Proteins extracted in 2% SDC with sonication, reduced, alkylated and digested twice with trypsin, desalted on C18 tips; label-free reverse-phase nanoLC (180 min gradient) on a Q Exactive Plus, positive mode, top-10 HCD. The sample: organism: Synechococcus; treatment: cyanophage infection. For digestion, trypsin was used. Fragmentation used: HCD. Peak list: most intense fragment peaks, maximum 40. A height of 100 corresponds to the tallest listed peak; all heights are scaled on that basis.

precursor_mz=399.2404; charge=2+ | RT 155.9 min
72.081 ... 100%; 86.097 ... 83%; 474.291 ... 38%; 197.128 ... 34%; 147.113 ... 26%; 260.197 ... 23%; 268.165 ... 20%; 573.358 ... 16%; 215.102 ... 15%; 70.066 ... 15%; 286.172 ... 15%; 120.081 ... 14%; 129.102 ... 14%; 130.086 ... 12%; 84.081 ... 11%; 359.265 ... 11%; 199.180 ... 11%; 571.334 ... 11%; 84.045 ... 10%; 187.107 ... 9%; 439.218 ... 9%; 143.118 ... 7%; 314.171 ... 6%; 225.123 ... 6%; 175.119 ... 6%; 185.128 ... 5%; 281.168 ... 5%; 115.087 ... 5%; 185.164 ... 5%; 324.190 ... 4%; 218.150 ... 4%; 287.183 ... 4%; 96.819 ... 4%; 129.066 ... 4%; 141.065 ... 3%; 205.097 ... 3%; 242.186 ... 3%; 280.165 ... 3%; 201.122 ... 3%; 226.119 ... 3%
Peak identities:
72.081 imm. V
86.097 imm. L/I
474.291 y4
197.128 a2
147.113 y1
260.197 y2
573.358 y5
215.102 internal-VD
129.102 y1-H2O
130.086 y1-NH3
84.081 imm. K-NH3
359.265 y3
84.045 a1
187.107 internal-VD-CO
439.218 b4
314.171 internal-VDV
225.123 b2
324.190 b3
287.183 y5²⁺
242.186 y2-H2O
Peptide: [-17.0265]-QLVDVLK
Confidence: firm
Formula: C37H64N8O11
Precursor mass error: -4.0 ppm
Bonds covered: 5 of 6
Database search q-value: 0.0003
Observed mass: 796.466 Da